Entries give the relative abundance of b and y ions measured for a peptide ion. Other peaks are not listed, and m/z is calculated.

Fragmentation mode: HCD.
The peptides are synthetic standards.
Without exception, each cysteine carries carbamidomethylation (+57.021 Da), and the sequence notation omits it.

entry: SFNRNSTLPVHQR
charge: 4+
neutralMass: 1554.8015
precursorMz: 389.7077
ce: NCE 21
175.119|382 y1
220.622|753 y3^2
235.108|923 b2
253.130|225 b4^2
303.178|597 y2
310.151|161 b5^2
313.179|238 y8^3
318.682|4943 y5^2
351.193|146 y9^3
353.667|188 b6^2
375.224|1110 y6^2
403.227|435 y10^3
425.748|392 y7^2
440.236|1842 y3
441.241|9999 y11^3
469.264|241 y8^2
490.264|2512 y12^3
539.305|758 y4
619.295|222 b5
636.358|3903 y5

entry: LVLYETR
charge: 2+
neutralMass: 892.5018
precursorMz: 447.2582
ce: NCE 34
175.119|956 y1
213.160|2517 b2
276.167|3257 y2
284.640|52 y4^2
326.244|80 b3
341.182|46 y5^2
405.209|1169 y3
568.273|3781 y4
681.357|9999 y5
780.425|1348 y6

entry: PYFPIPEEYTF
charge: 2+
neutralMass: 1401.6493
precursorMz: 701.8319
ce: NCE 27
166.086|6220 y1
261.123|4494 b2
267.134|5444 y2
408.192|6078 b3
430.197|558 y3
505.245|3803 b4
559.240|415 y4
618.329|9999 b5
785.335|9208 y6
844.424|1077 b7
973.467|4133 b8
995.472|791 y8
1136.530|2668 b9
1237.578|1088 b10

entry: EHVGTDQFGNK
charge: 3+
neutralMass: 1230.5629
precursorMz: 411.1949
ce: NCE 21
147.113|1349 y1
233.126|1268 y4^2
261.156|752 y2
267.109|1487 b2
297.156|404 y5^2
318.177|9320 y3
320.140|1615 b6^2
366.177|1127 b3
384.170|967 b7^2
405.193|569 y7^2
423.199|850 b4
457.704|195 b8^2
465.246|9999 y4
524.246|1150 b5
593.304|989 y5
639.273|3415 b6
708.331|1038 y6
767.332|3017 b7

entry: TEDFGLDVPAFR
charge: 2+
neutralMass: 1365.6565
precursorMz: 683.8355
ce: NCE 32
175.119|1348 y1
231.098|5551 b2
322.187|316 y2
346.124|7904 b3
393.224|444 y3
490.277|8549 y4
493.193|263 b4
550.214|460 b5
589.346|9281 y5
663.298|226 b6
704.373|7651 y6
778.325|177 b7
817.457|2732 y7
874.478|9999 y8
1021.547|4213 y9
1136.573|5644 y10
1265.616|119 y11

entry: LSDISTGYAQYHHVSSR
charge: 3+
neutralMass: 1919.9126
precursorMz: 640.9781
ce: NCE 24
175.119|53 y1
201.123|1356 b2
293.159|30 y5^2
316.150|1969 b3
349.183|164 y3
361.688|35 y6^2
429.234|568 b4
443.220|71 y7^2
448.251|99 y4
507.249|107 y8^2
516.266|252 b5
542.768|432 y9^2
585.310|238 y5
617.314|91 b6
624.299|564 y10^2
652.810|2355 y11^2
674.336|33 b7
703.334|2619 y12^2
722.369|249 y6
746.850|9999 y13^2
803.392|1815 y14^2
860.906|4379 y15^2
885.433|132 y7
904.422|2710 y16^2
1013.491|72 y8
1084.528|54 y9
1304.613|39 y11

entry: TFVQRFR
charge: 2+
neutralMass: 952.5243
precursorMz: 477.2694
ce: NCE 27
175.119|5200 y1
249.123|9999 b2
303.677|682 y4^2
322.187|2204 y2
348.192|1166 b3
353.211|2766 y5^2
426.746|3249 y6^2
476.250|371 b4
606.347|1775 y4
632.352|2416 b5
705.415|2372 y5
779.420|2812 b6